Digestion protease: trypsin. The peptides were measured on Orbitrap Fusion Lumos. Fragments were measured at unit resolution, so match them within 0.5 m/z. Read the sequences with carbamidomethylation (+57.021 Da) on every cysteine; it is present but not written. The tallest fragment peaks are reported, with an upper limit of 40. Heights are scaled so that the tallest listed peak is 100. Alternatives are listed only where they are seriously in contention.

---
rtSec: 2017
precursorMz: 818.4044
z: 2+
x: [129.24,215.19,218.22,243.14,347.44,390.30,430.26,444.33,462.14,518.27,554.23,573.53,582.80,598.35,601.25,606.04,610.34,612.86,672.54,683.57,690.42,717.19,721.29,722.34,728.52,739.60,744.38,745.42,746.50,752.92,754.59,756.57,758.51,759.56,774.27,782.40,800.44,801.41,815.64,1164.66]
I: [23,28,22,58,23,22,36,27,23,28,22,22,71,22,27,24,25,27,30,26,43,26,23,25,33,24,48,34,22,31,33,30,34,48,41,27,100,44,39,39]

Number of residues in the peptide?
Its length is 14 residues.

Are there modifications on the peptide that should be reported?
Modifications to report: none.

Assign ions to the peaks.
{"215.19": "a(2)", "243.14": "b(2)", "390.30": "y(3)", "444.33": "a(4)", "518.27": "y(4)", "582.80": "y(10)++", "744.38": "y(6)", "1164.66": "y(10)"}

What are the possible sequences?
{"IETQPHDAPEKNEK": 0.99}